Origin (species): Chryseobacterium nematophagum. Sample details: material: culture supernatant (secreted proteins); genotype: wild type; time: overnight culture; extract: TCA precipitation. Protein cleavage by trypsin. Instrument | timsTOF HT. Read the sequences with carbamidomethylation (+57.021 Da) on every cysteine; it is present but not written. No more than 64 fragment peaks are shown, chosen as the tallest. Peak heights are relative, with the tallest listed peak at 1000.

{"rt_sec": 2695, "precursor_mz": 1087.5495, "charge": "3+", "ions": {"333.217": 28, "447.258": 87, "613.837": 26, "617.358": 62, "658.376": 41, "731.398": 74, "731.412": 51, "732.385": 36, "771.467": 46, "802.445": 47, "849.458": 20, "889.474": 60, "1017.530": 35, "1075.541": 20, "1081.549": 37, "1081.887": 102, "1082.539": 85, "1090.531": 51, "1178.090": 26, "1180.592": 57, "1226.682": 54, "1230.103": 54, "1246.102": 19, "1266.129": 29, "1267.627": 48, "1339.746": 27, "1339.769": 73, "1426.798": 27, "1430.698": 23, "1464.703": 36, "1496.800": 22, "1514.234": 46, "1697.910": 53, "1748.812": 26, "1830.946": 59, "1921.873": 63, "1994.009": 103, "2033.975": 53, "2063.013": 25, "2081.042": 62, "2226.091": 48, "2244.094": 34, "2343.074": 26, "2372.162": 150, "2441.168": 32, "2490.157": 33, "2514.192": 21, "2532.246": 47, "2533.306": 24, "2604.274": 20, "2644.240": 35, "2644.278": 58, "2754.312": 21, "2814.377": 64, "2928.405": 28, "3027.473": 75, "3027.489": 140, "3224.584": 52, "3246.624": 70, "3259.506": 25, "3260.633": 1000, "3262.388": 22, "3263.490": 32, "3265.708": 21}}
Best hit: KVTSEILNNNLISSTTDYSYQSANGLNVSK (very strong, 99%)
PTMs: none; Calculated monoisotopic mass: 3259.6208 Da; Mass error: +1.8 ppm; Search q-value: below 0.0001; Protein match: RHS repeat protein (D1632_15390, A0A3M7L862); Taxon: Chryseobacterium nematophagum
Fragment annotation:
333.217,y3
447.258,y4
613.837,b11 2+
617.358,y6
658.376,b6
731.398,y7
771.467,b7
802.445,y8
849.458,b16-H2O 2+
889.474,y9
1017.530,y10
1081.549,prec-H2O 3+
1081.887,prec-NH3 3+
1178.090,b21-NH3 2+
1180.592,y11
1226.682,b11
1230.103,b22 2+
1267.627,y12
1339.769,b12
1426.798,b13
1430.698,y13
1464.703,b27 2+
1496.800,b14-NH3
1514.234,b28 2+
1697.910,b16-H2O
1830.946,b17
1921.873,y18
1994.009,b18
2063.013,b19-H2O
2081.042,b19
2226.091,b20-H2O
2244.094,b20
2372.162,b21
2441.168,b22-H2O
2490.157,y23
2644.278,b24
2814.377,b26
2928.405,b27
3027.489,b28
3260.633,prec